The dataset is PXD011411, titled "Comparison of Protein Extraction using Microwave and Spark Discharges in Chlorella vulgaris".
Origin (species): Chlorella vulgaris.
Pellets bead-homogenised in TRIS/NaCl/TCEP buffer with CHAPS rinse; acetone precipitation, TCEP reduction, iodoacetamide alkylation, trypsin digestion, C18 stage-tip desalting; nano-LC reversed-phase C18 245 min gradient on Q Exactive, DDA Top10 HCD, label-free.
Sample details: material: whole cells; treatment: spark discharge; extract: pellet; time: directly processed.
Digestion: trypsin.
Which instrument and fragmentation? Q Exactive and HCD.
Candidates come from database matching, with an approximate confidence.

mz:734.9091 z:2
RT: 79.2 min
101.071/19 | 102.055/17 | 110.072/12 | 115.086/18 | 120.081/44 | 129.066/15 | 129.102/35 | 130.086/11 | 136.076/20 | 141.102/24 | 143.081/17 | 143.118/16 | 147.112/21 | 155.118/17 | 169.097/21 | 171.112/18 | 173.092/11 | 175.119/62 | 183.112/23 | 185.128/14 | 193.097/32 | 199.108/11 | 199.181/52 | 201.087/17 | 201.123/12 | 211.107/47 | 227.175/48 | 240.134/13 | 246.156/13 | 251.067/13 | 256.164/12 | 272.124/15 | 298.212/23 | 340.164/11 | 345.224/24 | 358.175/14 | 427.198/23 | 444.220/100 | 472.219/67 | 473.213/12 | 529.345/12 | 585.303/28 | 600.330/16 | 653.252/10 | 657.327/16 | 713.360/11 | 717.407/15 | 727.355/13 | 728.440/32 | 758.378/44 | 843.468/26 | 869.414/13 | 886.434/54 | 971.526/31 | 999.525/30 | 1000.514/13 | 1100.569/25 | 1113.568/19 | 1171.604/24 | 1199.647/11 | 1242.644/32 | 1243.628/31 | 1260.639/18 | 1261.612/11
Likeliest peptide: LLAAEQDAQAIVAR
Assignment confidence: firm
Formula: C63H109N19O21
Monoisotopic mass: 1467.8045 Da
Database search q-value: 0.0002
From protein: V-type proton ATPase subunit G (D9Q98_008603, A0A9D4YUD8)
Measured neutral mass: 1467.804 Da
Interpreted peaks: [(175.119, "y1"), (199.181, "a2"), (227.175, "b2"), (728.440, "y7"), (1242.644, "y12"), (971.526, "y9"), (843.468, "y8"), (1100.569, "y10"), (1171.604, "y11"), (345.224, "y3"), (298.212, "b3"), (101.071, "imm(Q)"), (102.055, "imm(E)"), (272.124, "int AAE"), (246.156, "y2"), (529.345, "y5"), (256.164, "int LAA")]